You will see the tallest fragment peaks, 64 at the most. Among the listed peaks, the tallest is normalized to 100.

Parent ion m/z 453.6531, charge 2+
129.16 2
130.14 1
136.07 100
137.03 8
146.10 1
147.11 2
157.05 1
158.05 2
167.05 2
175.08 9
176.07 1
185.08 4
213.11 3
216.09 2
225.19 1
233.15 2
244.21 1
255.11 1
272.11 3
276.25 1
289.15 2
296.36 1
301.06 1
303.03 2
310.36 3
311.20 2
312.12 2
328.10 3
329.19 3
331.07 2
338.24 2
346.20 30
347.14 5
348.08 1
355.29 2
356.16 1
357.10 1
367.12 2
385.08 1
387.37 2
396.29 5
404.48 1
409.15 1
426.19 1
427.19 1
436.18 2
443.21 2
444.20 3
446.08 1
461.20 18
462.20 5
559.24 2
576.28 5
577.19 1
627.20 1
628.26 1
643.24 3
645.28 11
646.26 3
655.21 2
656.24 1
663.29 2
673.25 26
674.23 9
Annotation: 175.08 (y1 +R); 346.20 (y3 +GN); 461.20 (y4 +D); 576.28 (y5 +D); 158.05 (y1-NH3); 272.11 (y2-NH3); 328.10 (y3-H2O); 329.19 (y3-NH3); 444.20 (y4-NH3); 645.28 (y6-H3PO4); 233.15 (b2-H3PO4); 462.20 (y4 M+1); 577.19 (y5 M+1); 646.26 (y6-H3PO4 M+1)
Proposed peptides:
* YS(+79.97)DDGNR - 98%
Modified residues: phosphorylation on S2
Chemical formula: C32H48N11O18P
Calculated monoisotopic mass: 905.2916 Da
Bond coverage: 4 of 6
Order not shown by the fragments: Y1-S2, G5-N6

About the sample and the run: The sample comes from Mus musculus. What were the spectra measured on? Orbitrap Fusion Lumos. The fragment scans are low resolution (about ±0.5 m/z).